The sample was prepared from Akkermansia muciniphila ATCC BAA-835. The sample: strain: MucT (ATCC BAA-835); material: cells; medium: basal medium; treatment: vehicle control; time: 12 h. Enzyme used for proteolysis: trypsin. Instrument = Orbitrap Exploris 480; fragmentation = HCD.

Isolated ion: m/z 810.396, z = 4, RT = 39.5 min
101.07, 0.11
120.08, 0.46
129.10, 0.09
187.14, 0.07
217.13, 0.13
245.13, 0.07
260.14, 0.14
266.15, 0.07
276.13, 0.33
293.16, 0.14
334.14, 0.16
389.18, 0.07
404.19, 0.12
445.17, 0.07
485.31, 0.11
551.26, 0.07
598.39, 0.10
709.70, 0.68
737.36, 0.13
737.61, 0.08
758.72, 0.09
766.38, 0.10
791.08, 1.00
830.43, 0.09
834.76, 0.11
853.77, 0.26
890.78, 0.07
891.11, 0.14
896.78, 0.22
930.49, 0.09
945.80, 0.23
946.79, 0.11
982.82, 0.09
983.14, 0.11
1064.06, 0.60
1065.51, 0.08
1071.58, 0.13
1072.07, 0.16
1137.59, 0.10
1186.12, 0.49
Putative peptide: AGFQFEGMPFPEQLKKVQAAMAEGDERAR (probable)
Modified residues: none
Elemental formula: C142H220N40O43S2
Bonds covered: 11 of 28
Precursor neutral mass: 3237.555 Da
Annotation:
101.07 → a2
120.08 → Imm-F
217.13 → internal-PF-CO
245.13 → internal-PF
266.15 → y4^2
276.13 → b3
334.14 → internal-FEG
404.19 → b4
551.26 → b5
709.70 → y19^3
758.72 → y20^3
766.38 → y14^2
791.08 → y21^3
830.43 → y15^2
834.76 → y22^3
853.77 → y23^3
896.78 → y24^3
945.80 → y25^3
1064.06 → y19^2
1137.59 → y20^2
1186.12 → y21^2